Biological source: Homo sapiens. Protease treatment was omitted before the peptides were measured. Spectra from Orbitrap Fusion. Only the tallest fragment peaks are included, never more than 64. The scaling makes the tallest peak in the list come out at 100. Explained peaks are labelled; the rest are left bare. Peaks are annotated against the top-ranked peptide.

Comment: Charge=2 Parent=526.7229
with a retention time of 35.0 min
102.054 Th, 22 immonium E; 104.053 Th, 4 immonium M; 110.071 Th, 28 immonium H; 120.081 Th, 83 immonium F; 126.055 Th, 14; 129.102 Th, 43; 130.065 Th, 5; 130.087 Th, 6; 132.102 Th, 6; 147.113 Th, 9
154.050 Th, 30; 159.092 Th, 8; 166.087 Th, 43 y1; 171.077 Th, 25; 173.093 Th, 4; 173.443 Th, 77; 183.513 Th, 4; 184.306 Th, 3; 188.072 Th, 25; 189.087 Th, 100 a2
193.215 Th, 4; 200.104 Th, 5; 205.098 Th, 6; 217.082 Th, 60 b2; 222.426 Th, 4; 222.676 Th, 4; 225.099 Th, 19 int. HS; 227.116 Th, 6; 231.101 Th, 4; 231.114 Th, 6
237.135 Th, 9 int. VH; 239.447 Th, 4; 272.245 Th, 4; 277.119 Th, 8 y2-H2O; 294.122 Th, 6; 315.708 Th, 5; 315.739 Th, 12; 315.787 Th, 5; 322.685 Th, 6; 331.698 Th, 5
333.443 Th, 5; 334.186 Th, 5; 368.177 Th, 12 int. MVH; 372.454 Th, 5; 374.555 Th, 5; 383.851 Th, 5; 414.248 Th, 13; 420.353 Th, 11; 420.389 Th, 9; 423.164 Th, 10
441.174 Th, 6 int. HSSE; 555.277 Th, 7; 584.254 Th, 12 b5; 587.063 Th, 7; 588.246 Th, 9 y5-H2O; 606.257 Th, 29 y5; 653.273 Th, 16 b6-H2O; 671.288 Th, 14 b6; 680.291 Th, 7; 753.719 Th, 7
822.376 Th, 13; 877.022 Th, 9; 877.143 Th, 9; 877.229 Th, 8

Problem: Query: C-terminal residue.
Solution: Phenylalanine, written F.

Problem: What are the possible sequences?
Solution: SEMVHSSEF
Posterior probability: 95%